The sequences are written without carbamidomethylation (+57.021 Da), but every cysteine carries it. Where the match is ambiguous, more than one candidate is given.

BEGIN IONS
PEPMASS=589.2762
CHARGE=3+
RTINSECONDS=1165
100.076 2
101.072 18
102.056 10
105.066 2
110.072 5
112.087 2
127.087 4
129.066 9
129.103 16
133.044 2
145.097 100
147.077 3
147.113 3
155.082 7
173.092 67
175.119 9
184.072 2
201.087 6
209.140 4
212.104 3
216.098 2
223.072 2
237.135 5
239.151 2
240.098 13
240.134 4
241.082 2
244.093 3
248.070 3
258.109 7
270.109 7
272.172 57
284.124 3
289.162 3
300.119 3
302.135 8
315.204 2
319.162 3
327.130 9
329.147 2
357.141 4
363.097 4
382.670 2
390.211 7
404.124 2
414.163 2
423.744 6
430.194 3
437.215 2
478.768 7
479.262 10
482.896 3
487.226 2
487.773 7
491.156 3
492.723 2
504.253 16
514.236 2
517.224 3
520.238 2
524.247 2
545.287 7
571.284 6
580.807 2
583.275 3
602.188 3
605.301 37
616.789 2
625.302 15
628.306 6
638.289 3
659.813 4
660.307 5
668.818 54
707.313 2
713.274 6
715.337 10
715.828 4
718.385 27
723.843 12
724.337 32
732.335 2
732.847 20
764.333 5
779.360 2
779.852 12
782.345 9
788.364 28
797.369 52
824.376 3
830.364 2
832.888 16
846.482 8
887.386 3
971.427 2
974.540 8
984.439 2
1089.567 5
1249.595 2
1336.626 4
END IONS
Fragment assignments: 175.119 y1 +R | 289.162 y2 +N | 390.211 y3 +T | 504.253 y4 +N | 605.301 y5 +T | 718.385 y6 +L | 846.482 y7 +K | 423.744 y7²⁺ | 974.540 y8 +Q | 487.773 y8²⁺ | 1089.567 y9 +D | 545.287 y9²⁺ | 1249.595 y10 +C | 625.302 y10²⁺ | 1336.626 y11 +S | 668.818 y11²⁺ | 732.847 y12²⁺ +Q | 797.369 y13²⁺ +E | 832.888 y14²⁺ +A | 173.092 b2 +TA | 302.135 b3 +E | 430.194 b4 +Q | 517.224 b5 +S | 487.226 y4-NH3 | 478.768 y8-H2O²⁺ | 479.262 y8-NH3²⁺ | 616.789 y10-NH3²⁺ | 659.813 y11-H2O²⁺ | 660.307 y11-NH3²⁺ | 723.843 y12-H2O²⁺ | 724.337 y12-NH3²⁺ | 788.364 y13-H2O²⁺ | 824.376 y14-NH3²⁺ | 155.082 b2-H2O | 284.124 b3-H2O | 145.097 a2 | 583.275 prec-H2O³⁺ | 201.087 internal AE | 216.098 internal QS | 240.098 internal EQ-H2O | 244.093 internal DQ | 248.070 internal SC | 258.109 internal EQ | 329.147 internal AEQ | 363.097 internal SCD | 404.124 internal CDQ | 491.156 internal QSCD | 101.072 immonium Q | 102.056 immonium E | 112.087 immonium R-NH3 | 133.044 immonium C(cam)
Best candidate: TAEQSCDQKLTNTNR
Match probability: 0.99
Modifications: only the fixed ones | Precursor mass error: +0.4 ppm | Share of listed intensity explained: 73% | Backbone bonds with an ion: 14 of 14 | From protein: E3 ubiquitin-protein ligase UHRF1 (UHRF1, Q96T88) | Residues the ladder does not order: none

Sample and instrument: Biological source: Homo sapiens. Digest: trypsin. The data were collected using HCD fragmentation.